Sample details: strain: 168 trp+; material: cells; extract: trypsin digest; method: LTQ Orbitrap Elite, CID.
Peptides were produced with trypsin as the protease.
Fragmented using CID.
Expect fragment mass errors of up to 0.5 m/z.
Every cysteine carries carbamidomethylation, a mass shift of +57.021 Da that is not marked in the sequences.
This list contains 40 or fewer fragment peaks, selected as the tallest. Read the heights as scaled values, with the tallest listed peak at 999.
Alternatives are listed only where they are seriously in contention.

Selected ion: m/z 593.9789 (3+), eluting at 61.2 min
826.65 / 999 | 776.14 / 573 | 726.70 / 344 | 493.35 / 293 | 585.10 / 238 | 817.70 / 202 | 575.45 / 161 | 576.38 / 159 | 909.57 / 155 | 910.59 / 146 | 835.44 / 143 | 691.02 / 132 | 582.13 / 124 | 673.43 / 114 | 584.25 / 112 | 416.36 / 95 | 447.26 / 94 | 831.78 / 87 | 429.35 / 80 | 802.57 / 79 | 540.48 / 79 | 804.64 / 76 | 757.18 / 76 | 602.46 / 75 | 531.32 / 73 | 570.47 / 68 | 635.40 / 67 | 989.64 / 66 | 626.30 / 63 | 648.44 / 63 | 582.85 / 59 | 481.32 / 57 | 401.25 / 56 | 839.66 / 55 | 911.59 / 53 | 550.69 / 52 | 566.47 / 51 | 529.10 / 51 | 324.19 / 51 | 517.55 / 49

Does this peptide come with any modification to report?
No.

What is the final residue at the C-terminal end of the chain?
R (arginine).

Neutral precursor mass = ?
M = (m/z − 1.00728) × 3 = 1778.915 Da.

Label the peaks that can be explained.
y3 416.36
y4 531.32
y10++ 582.85
y5 602.46
y11++ 626.30
y6 673.43
y12++ 691.02
y13++ 726.70
y14++ 776.14
y7 802.57
y15-H2O++ 817.70
y15++ 826.65

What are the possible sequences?
KTVAESFSQEAADKLR
Confidence: high, 99%